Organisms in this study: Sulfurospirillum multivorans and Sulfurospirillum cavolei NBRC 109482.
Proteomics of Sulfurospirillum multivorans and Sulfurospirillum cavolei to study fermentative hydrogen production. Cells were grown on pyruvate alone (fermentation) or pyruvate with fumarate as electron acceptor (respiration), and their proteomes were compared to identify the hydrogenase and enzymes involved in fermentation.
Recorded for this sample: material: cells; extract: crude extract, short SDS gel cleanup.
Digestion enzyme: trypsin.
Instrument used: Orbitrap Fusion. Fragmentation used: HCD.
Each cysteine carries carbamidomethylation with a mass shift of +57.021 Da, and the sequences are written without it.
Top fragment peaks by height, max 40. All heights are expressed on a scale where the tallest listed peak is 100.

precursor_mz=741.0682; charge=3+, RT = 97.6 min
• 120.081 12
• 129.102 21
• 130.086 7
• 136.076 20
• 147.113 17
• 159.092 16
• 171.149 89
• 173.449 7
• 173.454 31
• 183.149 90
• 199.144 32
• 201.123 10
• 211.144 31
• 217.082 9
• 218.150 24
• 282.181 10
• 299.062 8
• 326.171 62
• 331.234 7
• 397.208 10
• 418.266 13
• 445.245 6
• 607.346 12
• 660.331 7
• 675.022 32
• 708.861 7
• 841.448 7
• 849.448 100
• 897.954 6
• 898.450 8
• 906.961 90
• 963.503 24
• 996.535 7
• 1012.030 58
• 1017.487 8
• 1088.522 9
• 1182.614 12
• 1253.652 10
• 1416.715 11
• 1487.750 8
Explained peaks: 147.113 [y_1]; 218.150 [y_2]; 331.234 [y_3]; 418.266 [y_4]; 996.535 [y_9]; 1182.614 [y_10]; 1253.652 [y_11]; 1416.715 [y_12]; 708.861 [y_12^2]; 1487.750 [y_13]; 849.448 [y_15^2]; 906.961 [y_16^2]; 963.503 [y_17^2]; 1012.030 [y_18^2]; 675.022 [y_18^3]; 199.144 [b_2]; 129.102 [y_1-H2O]; 130.086 [y_1-NH3]; 201.123 [y_2-NH3]; 897.954 [y_16-H2O^2]; 898.450 [y_16-NH3^2]; 171.149 [a_2]; 183.149 [PI-CO internal]; 211.144 [PI internal]; 282.181 [PLA internal]; 326.171 [PID internal]; 397.208 [DPLA internal]; 445.245 [PLAY internal]; 607.346 [PIDPLA internal]; 136.076 [immonium Y]; 159.092 [immonium W]
Peptide: VVPIDPLAYAWSENLLSIAK + a sodium ion in place of a proton (+21.982 Da) (site open) (high)
Protein: Manganese/zinc/iron chelate uptake transporter (MZT) family, periplasmic-binding protein (SMUL_0188, A0AA86DYA4)
Protein's organism: Sulfurospirillum multivorans
Measured neutral mass: 2220.183 Da